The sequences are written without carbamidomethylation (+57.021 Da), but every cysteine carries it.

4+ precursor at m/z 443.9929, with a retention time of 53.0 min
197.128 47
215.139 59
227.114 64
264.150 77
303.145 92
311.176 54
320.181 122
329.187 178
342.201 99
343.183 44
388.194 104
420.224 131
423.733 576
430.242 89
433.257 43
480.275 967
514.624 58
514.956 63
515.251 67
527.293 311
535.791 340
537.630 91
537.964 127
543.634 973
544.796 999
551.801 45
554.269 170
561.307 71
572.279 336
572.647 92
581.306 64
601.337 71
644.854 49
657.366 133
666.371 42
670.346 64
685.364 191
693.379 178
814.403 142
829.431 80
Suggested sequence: GSSRPSIEIYRPPASR (0.99)
Calculated mass: 1771.9329 Da | Error: +5.4 ppm | From protein: Zinc finger CCCH domain-containing protein 14 (ZC3H14, Q6PJT7) | Organism: Homo sapiens | Observed mass: 1771.942 Da | Stretches of unproven order: P13-R16
Peak identities:
197.128 47 ?
215.139 59 ?
227.114 64 ?
264.150 77 y5²⁺
303.145 92 ?
311.176 54 ?
320.181 122 ?
329.187 178 ?
342.201 99 y6²⁺
343.183 44 b7²⁺
388.194 104 b4
420.224 131 ?
423.733 576 y7²⁺
430.242 89 y4
433.257 43 internal-IYR
480.275 967 y8²⁺
514.624 58 y13³⁺
514.956 63 y13³⁺ iso1
515.251 67 ?
527.293 311 y5
535.791 340 y9-H2O²⁺
537.630 91 ?
537.964 127 ?
543.634 973 y14³⁺
544.796 999 y9²⁺
551.801 45 ?
554.269 170 b6-H2O
561.307 71 ?
572.279 336 b6
572.647 92 y15³⁺
581.306 64 ?
601.337 71 y10²⁺
644.854 49 y11²⁺
657.366 133 a7
666.371 42 y6-NH3
670.346 64 ?
685.364 191 b7
693.379 178 y12²⁺
814.403 142 b8
829.431 80 y7-NH3

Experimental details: Organism(s): Homo sapiens. Conditions of this sample: run type: fraction series; material: cell lysate tryptic digest; method: 2D SCX-RP UHPLC-MS/MS, long gradients; fraction: SCX 500 mM salt step. Ion dissociation was performed by HCD.